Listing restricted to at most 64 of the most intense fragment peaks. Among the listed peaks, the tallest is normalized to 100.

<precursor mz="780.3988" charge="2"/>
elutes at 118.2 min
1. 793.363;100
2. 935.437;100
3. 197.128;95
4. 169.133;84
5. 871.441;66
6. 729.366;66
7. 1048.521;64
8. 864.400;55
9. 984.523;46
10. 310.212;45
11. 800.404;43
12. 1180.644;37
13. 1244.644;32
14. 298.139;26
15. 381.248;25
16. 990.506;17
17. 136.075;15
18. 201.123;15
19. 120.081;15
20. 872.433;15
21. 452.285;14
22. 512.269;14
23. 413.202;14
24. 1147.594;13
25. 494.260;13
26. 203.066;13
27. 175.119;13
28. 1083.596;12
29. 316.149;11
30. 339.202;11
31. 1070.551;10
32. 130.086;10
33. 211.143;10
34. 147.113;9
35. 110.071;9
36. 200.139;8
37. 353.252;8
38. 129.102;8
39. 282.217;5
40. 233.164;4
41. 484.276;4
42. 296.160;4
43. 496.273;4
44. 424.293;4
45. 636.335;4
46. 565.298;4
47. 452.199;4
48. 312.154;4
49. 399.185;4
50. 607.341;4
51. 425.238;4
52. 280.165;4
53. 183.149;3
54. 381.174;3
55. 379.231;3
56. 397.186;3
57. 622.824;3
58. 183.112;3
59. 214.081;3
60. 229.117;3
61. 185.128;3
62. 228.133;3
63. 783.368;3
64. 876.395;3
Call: DSLPVIAAPSM[+15.9949]WTR - 80%; else DSLPVIAAPSMW[+15.9949]TR - 20%
Source protein: Golgi resident protein GCP60 (Acbd3, Q8BMP6)
Species: Mus musculus
Neutral mass: 1558.783 Da
Peak labels (best match): 175.119 y1, 203.066 b2, 298.139 b3-H2O, 310.212 int LPV, 316.149 b3, 381.248 int PVIA, 413.202 b4, 452.285 int PVIAA, 484.276 a5, 494.260 b5-H2O, 512.269 b5, 565.298 y10-H2O 2+, 607.341 b6-H2O, 622.824 y11 2+, 729.366 y6-CH4SO, 793.363 y6, 800.404 y7-CH4SO, 864.400 y7, 871.441 y8-CH4SO, 935.437 y8, 984.523 y9-CH4SO, 1048.521 y9, 1083.596 y10-CH4SO, 1147.594 y10, 1180.644 y11-CH4SO, 1244.644 y11

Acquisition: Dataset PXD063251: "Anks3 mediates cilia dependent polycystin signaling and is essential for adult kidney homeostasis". The biological material was derived from Mus musculus. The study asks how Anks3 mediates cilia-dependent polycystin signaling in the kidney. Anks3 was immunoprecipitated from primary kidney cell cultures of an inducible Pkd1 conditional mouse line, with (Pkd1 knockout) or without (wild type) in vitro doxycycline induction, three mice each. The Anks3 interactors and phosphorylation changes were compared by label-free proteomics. Conditions of this sample: strain: Pkd1 flox/flox; Pax8rtTA; TetOCre; material: primary kidney cell culture; extract: anti-Anks3 immunoprecipitate, 75 kDa gel band. Digested with trypsin. Instrument of acquisition: Q Exactive Plus.